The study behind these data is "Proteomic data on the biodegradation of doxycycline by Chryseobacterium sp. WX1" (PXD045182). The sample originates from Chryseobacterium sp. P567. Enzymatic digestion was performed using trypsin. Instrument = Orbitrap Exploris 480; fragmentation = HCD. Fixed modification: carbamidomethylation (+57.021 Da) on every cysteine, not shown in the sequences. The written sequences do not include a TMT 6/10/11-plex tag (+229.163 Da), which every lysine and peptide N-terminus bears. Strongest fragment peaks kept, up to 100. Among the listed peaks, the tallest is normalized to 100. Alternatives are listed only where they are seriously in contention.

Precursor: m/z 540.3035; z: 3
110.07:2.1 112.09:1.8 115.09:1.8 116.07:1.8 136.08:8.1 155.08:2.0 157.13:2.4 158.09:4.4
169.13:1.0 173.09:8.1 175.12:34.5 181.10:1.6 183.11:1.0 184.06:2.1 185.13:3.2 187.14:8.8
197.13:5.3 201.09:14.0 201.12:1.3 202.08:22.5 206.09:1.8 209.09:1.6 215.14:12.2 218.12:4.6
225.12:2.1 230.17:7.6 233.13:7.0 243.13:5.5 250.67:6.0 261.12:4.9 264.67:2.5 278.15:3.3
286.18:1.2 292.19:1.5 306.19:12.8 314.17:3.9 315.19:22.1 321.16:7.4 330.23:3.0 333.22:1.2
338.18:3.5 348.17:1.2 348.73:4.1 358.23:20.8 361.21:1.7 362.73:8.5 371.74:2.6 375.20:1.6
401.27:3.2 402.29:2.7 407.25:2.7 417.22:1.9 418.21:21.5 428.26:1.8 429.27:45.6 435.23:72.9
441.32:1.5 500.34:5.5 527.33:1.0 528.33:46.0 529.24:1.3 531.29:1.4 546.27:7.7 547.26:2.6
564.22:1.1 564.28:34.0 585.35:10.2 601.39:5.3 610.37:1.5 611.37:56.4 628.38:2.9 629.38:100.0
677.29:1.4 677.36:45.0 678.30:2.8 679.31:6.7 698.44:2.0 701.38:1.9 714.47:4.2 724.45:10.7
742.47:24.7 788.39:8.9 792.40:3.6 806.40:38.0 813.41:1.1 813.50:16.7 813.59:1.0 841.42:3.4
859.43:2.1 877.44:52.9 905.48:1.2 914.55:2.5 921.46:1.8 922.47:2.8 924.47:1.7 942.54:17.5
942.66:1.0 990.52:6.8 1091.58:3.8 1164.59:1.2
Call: QAVTIAEIEPYR 99%
Calculated monoisotopic mass: 1617.8929 Da
Bonds covered: 11 of 11
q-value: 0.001
Measured neutral mass: 1617.889 Da
Residues the ladder does not order: none
Peak identities: 112.09: imm. R-NH3; 136.08: imm. Y; 157.13: internal IA-CO; 158.09: y1-NH3; 173.09: internal AE-CO; 175.12: y1; 183.11: internal VT-H2O; 185.13: internal IA; 187.14: internal TI-CO; 197.13: internal TI-H2O; 201.09: internal AE; 201.12: internal VT; 215.14: internal TI; 218.12: y3(2+); 225.12: internal EI-H2O; 230.17: whole tag; 233.13: internal PY-CO; 243.13: internal EI; 261.12: internal PY; 286.18: internal TIA; 314.17: internal IAE; 321.16: y2-NH3; 330.23: a1; 338.18: y2; 358.23: b1; 401.27: a2; 417.22: y3-H2O; 418.21: y3-NH3; 429.27: b2; 435.23: y3; 500.34: a3; 528.33: b3; 546.27: y4-H2O; 547.26: y4-NH3; 564.28: y4; 601.39: a4; 611.37: b4-H2O; 629.38: b4; 677.36: y5; 714.47: a5; 724.45: b5-H2O; 742.47: b5; 788.39: y6-H2O; 806.40: y6; 813.50: b6; 859.43: y7-H2O; 877.44: y7; 914.55: a7; 942.54: b7; 990.52: y8; 1091.58: y9